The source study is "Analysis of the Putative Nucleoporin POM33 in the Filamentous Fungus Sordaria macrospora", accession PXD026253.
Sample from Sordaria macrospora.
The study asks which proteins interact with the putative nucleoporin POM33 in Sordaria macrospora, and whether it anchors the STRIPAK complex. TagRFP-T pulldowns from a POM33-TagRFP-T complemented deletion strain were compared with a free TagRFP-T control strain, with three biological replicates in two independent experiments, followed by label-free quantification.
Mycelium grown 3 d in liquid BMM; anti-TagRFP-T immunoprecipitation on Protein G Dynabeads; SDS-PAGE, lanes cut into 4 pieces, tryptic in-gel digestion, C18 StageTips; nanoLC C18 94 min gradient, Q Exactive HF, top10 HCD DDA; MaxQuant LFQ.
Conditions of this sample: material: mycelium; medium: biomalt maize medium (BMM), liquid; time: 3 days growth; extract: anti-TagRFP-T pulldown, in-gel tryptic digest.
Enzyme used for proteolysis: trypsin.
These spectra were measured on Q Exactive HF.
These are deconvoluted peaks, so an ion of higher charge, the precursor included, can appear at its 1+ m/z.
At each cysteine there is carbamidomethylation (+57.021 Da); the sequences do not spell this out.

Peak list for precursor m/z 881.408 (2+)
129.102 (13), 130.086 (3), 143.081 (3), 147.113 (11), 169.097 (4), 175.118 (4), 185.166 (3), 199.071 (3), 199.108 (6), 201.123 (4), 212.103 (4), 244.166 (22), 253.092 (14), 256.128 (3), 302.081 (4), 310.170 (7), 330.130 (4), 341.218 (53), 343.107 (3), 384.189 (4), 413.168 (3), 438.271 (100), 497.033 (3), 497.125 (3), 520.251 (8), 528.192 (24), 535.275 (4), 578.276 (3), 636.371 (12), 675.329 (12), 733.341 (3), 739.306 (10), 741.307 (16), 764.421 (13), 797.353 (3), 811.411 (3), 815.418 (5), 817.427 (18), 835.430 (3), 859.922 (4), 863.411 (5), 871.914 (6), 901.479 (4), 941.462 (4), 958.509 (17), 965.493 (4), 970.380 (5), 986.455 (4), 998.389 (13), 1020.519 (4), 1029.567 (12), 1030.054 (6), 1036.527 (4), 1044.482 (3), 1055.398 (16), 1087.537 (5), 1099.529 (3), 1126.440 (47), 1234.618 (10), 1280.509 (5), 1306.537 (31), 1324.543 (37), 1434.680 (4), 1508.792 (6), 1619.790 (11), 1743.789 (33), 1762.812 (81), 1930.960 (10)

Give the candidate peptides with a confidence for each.
[Gln->pyro-Glu]-QSVDDFEGHGAPTPPPK (0.99)

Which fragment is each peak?
y1 = 147.113 | y2 = 244.166 | y3 = 341.218 | y4 = 438.271 | y6 = 636.371 | y8 = 764.421 | y9 = 901.479 | y10 = 958.509 | y12 = 1234.618 | y13++ = 675.329 | b2 = 199.071 | b4 = 413.168 | b5 = 528.192 | b9 = 998.389 | b10 = 1055.398 | b11 = 1126.440 | b13 = 1324.543 | y1-H2O = 129.102 | y1-NH3 = 130.086 | y11-H2O++ = 535.275 | b13-H2O = 1306.537 | internal AP = 169.097 | internal PT = 199.108 | internal VDD = 330.130

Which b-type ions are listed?
b2, b4, b5, b9, b10, b11 and b13.

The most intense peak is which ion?
The identity of the m/z 438.271 peak is y4: the last 4 residues (PPPK), charge 1+.

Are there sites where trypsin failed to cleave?
None were missed.